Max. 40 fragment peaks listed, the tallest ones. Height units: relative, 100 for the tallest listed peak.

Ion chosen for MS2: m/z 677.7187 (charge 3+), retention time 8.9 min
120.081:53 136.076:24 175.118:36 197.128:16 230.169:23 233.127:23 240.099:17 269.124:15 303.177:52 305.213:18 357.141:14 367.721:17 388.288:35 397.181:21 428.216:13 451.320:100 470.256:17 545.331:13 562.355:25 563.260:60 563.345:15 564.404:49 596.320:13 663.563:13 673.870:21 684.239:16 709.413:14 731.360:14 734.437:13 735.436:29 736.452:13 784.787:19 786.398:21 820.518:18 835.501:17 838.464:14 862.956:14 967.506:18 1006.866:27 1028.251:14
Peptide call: EK(tmtpro)FEEMIQQIK(tmtpro) (99%)
Elemental formula: C79[13C]14H153N17[15N]4O26S; Cleavages seen: 7 of 10; From protein: T-complex protein 1 subunit epsilon (CCT5, P48643); Residues: 283-293; Precursor neutral mass: 2030.134 Da
Marked peaks:
120.081 53 imm(F)
136.076 24 none
175.118 36 none
197.128 16 none
230.169 23 none
233.127 23 none
240.099 17 none
269.124 15 none
303.177 52 none
305.213 18 cleaved tag
357.141 14 none
367.721 17 none
388.288 35 none
397.181 21 none
428.216 13 none
451.320 100 y1
470.256 17 none
545.331 13 b2-NH3
562.355 25 b2
563.260 60 none
563.345 15 none
564.404 49 y2
596.320 13 none
663.563 13 none
673.870 21 none
684.239 16 none
709.413 14 b3
731.360 14 none
734.437 13 none
735.436 29 none
736.452 13 none
784.787 19 none
786.398 21 none
820.518 18 y4
835.501 17 none
838.464 14 b4
862.956 14 none
967.506 18 b5
1006.866 27 none
1028.251 14 none

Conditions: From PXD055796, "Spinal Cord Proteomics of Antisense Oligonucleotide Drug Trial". Organism(s): Homo sapiens. Experimental condition: run type: fraction series; material: spinal cord tissue; extract: high-pH reversed-phase peptide fraction; fraction: 87. The enzyme used for digestion was trypsin. Precursors were fragmented using HCD; instrument: Orbitrap Astral.